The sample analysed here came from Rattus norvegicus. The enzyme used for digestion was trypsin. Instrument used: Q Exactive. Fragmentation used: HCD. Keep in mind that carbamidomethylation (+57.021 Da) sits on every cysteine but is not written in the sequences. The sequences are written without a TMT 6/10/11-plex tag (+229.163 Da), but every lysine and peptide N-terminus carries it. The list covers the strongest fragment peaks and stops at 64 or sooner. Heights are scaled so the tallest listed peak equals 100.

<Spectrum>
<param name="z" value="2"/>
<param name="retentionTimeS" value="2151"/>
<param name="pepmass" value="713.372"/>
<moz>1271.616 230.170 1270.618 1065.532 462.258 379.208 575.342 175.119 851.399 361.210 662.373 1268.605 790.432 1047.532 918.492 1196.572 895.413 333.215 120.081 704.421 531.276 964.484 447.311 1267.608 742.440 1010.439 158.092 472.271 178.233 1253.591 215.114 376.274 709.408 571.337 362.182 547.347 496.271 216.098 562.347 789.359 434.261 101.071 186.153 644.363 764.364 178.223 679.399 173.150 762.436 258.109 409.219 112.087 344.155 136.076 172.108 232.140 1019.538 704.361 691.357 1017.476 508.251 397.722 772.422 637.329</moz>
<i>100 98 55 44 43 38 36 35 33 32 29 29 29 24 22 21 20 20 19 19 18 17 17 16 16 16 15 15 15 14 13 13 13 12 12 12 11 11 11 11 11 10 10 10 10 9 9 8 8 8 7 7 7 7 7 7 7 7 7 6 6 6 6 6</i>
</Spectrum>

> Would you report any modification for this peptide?
No, none.

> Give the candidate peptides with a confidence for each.
* MTISQQEFGR - high, 99%

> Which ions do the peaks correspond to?
| m/z | ion |
|---|---|
| 101.071 | immonium Q |
| 112.087 | immonium R-NH3 |
| 120.081 | immonium F |
| 158.092 | y1-NH3 |
| 175.119 | y1 |
| 215.114 | y2-NH3 |
| 216.098 | int(SQ) |
| 230.170 | whole tag |
| 232.140 | y2 |
| 258.109 | int(QE) |
| 333.215 | a1 |
| 344.155 | int(SQQ) |
| 361.210 | b1 |
| 362.182 | y3-NH3 |
| 379.208 | y3 |
| 434.261 | a2 |
| 462.258 | b2 |
| 508.251 | y4 |
| 547.347 | a3 |
| 575.342 | b3 |
| 644.363 | b4-H2O |
| 662.373 | b4 |
| 704.361 | prec-H2O^2+ |
| 762.436 | a5 |
| 764.364 | y6 |
| 772.422 | b5-H2O |
| 790.432 | b5 |
| 851.399 | y7 |
| 918.492 | b6 |
| 964.484 | y8 |
| 1019.538 | a7 |
| 1047.532 | b7 |
| 1065.532 | y9 |